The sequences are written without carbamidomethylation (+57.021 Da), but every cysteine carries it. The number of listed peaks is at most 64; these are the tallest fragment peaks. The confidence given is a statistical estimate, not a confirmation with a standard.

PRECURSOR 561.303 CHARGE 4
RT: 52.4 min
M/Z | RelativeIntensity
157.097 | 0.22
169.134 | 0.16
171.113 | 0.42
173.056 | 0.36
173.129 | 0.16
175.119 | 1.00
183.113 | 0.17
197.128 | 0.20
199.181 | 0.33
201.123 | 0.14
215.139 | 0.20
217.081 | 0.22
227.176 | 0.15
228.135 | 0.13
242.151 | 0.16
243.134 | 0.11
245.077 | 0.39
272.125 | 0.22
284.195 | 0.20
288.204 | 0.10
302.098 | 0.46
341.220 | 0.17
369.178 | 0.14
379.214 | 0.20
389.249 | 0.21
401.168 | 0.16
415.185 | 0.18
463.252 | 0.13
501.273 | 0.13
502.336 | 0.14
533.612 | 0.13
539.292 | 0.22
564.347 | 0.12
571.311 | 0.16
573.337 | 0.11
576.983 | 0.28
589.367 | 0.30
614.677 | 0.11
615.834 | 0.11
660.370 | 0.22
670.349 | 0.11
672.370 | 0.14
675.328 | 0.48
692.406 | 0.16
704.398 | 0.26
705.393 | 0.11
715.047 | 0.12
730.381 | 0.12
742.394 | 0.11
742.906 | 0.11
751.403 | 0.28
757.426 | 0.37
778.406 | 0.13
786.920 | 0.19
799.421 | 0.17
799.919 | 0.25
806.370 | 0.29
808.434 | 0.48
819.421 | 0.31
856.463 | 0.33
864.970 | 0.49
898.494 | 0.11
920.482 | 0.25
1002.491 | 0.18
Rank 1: VGDEIINGTIAERLEEATRR 99%
Mods: none | Calculated monoisotopic mass: 2241.1713 Da | Matched intensity: 41% | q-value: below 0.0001 | Observed mass: 2241.183 Da | Residues whose order the peaks leave open: G8-T9, A11-R19
Peak labels:
175.119: y1+
615.834: y10++
672.370: y11++
751.403: y13++
501.273: y13+++
808.434: y14++
539.292: y14+++
864.970: y15++
576.983: y15+++
614.677: y16+++
715.047: y19+++
157.097: b2+
272.125: b3+
401.168: b4+
856.463: y7-H2O+
571.311: y9-H2O++
742.394: y13-H2O++
742.906: y13-NH3++
799.421: y14-H2O++
799.919: y14-NH3++
302.098: internal-GDE
341.220: internal-IIN
415.185: internal-GDEI

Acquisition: The material is from Streptomyces peucetius subsp. caesius. The sample was digested using trypsin. Spectra were recorded on Q Exactive HF using HCD fragmentation.